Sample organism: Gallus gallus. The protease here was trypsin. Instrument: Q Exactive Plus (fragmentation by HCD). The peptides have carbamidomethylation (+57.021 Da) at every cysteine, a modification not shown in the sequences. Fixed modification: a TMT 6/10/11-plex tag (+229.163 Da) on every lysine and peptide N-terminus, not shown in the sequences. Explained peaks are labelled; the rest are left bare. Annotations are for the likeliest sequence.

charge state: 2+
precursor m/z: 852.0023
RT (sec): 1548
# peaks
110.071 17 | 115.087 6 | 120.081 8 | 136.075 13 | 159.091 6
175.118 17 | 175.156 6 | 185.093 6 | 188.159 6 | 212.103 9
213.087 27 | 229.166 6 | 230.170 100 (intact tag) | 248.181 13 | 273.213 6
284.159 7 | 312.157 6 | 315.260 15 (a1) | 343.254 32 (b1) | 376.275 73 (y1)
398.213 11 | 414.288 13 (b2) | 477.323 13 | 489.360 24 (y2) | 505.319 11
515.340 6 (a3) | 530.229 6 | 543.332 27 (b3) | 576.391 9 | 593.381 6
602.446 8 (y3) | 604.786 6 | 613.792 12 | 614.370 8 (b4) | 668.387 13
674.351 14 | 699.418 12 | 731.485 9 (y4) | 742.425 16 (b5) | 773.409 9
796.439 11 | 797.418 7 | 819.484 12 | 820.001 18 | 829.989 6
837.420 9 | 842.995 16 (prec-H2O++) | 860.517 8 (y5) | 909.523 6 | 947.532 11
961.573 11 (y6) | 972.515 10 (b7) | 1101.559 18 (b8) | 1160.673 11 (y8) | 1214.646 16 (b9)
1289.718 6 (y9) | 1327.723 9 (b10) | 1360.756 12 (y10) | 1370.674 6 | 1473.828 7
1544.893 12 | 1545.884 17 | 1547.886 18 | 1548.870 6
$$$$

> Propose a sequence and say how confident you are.
#1 LAEAQTEELLK: confident